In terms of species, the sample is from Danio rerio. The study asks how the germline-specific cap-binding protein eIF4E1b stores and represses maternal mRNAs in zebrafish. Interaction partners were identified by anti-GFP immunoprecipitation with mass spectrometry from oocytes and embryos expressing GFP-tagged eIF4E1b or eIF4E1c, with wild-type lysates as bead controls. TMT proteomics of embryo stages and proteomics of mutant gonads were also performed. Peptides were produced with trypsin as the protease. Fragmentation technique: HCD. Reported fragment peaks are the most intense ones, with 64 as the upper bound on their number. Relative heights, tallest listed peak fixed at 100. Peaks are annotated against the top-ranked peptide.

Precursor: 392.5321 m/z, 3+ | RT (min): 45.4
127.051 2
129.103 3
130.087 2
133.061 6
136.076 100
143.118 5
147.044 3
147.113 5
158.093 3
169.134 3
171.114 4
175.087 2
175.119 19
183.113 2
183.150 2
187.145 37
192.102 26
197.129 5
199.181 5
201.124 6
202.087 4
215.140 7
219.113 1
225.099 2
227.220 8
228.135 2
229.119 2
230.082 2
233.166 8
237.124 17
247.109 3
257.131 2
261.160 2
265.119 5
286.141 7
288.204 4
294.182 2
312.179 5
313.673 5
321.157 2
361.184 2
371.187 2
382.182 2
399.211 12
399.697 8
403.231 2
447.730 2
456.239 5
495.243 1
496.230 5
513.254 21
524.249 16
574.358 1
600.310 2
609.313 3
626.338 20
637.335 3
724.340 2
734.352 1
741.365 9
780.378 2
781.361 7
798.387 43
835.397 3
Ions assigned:
175.119	y1 +R
312.179	y2 +H
399.211	y3 +S
513.254	y4 +N
257.131	y4++
626.338	y5 +L
313.673	y5++
741.365	y6 +D
371.187	y6++
798.387	y7 +G
399.697	y7++
456.239	y8++ +L
265.119	b2 +YT
158.093	y1-NH3
382.182	y3-NH3
495.243	y4-H2O
496.230	y4-NH3
609.313	y5-NH3
724.340	y6-NH3
780.378	y7-H2O
781.361	y7-NH3
447.730	y8-NH3++
247.109	b2-H2O
237.124	a2
143.118	internal LG-CO
171.114	internal LG
187.145	internal TL-CO
197.129	internal TL-H2O
201.124	internal DL-CO
215.140	internal TL
225.099	internal SH
228.135	internal LN
229.119	internal DL
286.141	internal LGD
136.076	Imm-Y
Proposed sequence: YTLGDLNSHR, 99%
PTMs: none; Formula: C50H78N16O17; Theoretical neutral mass: 1174.5731 Da; Share of listed intensity explained: 75%; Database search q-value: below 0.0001; Protein: Inositol monophosphatase 3 (bpnt2, Q2YDR3); Residues: 90-99; Organism: Danio rerio; Measured neutral mass: 1174.574 Da; Order not shown by the fragments: Y1-T2